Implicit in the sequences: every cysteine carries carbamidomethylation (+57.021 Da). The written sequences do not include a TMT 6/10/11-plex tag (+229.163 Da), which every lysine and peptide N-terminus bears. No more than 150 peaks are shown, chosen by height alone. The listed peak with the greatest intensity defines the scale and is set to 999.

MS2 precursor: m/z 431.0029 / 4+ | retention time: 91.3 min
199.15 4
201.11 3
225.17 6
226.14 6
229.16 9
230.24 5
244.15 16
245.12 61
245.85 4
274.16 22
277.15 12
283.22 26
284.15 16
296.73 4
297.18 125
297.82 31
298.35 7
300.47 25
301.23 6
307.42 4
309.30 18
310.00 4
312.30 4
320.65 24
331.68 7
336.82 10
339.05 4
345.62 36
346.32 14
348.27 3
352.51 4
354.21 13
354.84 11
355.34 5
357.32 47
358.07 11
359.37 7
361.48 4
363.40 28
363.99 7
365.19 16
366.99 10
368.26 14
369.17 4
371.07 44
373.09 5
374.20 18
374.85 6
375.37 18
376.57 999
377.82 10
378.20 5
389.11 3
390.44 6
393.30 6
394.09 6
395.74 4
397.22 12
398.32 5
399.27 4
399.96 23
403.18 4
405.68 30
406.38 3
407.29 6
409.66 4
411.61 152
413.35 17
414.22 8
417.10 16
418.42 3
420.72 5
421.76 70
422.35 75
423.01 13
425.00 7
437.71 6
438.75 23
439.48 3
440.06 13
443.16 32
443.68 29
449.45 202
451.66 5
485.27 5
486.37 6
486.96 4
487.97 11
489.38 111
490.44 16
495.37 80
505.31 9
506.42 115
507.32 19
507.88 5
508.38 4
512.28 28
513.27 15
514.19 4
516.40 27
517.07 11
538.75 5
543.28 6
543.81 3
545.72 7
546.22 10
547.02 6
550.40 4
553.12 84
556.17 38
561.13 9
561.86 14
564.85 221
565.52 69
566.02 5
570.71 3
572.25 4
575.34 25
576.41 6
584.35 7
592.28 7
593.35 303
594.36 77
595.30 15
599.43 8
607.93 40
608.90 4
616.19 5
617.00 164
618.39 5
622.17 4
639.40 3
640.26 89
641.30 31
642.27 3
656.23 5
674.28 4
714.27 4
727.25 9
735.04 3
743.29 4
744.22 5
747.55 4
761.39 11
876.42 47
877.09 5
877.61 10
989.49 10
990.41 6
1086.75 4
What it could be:
#1 YLSPGELDQIK (99%)
PTMs: only the fixed ones
Elemental formula: C73[13C]8H131N15[15N]2O23
Calculated mass: 1719.9813 Da
Precursor mass error: +0.7 ppm
Backbone bonds with an ion: 8 of 10
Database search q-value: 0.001
Stretches of unproven order: Y1-L2, G5-E6
Ions assigned:
297.18	b3^2+
376.57	y1
438.75	b6^2+
489.38	y2
490.44	y2 isotope
495.37	b7^2+
506.42	b2
507.32	b2 isotope
516.40	y7^2+
553.12	b8^2+
564.85	y8^2+
575.34	b3-H2O
576.41	b3-H2O isotope
593.35	b3
594.36	b3 isotope
607.93	b9-H2O^2+
617.00	b9^2+
876.42	b6

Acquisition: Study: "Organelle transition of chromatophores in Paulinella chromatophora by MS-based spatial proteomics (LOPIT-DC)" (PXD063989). The biological source of the sample is Paulinella chromatophora. Conditions of this sample: material: cells; channels: 10 differential centrifugation fractions plus whole cell lysate. Protease for the digest: trypsin. Mass spectrometer: Orbitrap Fusion Lumos. Fragmentation method: CID. The fragment scans are low resolution (about ±0.5 m/z).